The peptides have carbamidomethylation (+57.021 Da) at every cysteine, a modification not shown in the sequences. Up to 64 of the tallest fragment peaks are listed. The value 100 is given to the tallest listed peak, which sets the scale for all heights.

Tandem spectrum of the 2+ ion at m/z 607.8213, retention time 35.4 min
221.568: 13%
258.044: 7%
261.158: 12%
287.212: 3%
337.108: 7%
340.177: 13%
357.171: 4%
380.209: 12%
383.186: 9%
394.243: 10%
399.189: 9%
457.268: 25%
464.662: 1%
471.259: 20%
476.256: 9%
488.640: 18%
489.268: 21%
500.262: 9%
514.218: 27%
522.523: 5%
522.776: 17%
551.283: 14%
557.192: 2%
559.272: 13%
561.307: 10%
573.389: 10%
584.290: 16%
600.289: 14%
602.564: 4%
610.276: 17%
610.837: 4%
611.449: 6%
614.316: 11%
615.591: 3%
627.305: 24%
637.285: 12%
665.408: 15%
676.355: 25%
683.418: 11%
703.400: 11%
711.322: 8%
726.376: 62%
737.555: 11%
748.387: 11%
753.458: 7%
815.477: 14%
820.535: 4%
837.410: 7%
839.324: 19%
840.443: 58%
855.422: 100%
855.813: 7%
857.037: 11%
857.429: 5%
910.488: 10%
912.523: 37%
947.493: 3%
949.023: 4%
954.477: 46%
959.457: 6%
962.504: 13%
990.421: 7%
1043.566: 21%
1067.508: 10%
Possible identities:
#1 FLVEVLDTAAH (confidence 99%)
PTMs: none; Precursor error: -5.1 ppm; Intensity explained: 36%; Bonds covered: 6 of 10; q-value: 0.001; Source protein: Myosin-2 (PDIGIT_LOCUS6387, A0A9W4XIM7); Residues: 605-615; Taxon: Periconia digitata; Peptide ends: one end was not made by the enzyme; Order not shown by the fragments: F1-L2, T8-H11
Explained peaks: 855.422 (y8), 726.376 (y7), 954.477 (y9), 514.218 (y5), 627.305 (y6), 489.268 (b4), 471.259 (b4-H2O), 261.158 (b2), 683.418 (b6-H2O), 399.189 (y4), 837.410 (y8-H2O)

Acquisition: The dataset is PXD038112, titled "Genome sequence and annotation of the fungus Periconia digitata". The sample under study is from Periconia digitata. Mycelium ground in liquid nitrogen, sequential Tris/NaCl/urea/guanidine extraction, reduction, alkylation, trypsin digestion, C18 cleanup; nanoUHPLC timsTOF Pro PASEF DDA, Aurora C18 column, 57 min gradient. Experimental condition: strain: Y3 (CNCM I-4278); material: mycelium. Proteolysis was carried out with trypsin. Mass spectrometer used: timsTOF Pro.